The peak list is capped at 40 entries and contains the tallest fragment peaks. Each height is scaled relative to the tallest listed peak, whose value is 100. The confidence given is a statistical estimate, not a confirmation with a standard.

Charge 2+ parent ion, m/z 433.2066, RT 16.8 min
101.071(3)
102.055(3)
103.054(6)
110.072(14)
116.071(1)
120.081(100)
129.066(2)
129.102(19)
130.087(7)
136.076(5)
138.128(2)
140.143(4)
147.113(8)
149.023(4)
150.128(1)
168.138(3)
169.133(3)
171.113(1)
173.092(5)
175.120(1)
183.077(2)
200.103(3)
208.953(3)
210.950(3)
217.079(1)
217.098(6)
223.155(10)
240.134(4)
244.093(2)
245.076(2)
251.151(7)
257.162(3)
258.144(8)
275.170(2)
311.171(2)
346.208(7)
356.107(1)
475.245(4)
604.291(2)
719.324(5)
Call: FNEEAQK (confidence 99%)
Mods: none
Formula: C37H56N10O14
Calculated monoisotopic mass: 864.3977 Da
Precursor mass error: +1.0 ppm
Measured neutral mass: 864.399 Da
Order not shown by the fragments: F1-N2
Peak annotations: {"147.113": "y1", "275.170": "y2", "346.208": "y3", "475.245": "y4", "604.291": "y5", "129.102": "y1-H2O", "130.087": "y1-NH3", "257.162": "y2-H2O", "258.144": "y2-NH3", "200.103": "int(AQ)", "244.093": "int(NE)", "101.071": "Imm-Q", "102.055": "Imm-E", "120.081": "Imm-F"}

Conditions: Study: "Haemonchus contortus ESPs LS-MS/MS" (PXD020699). The sample material stems from Haemonchus contortus. Sample details: material: excretory-secretory products. For digestion, trypsin was used. The mass spectrometer used was Q Exactive, with HCD as the fragmentation method.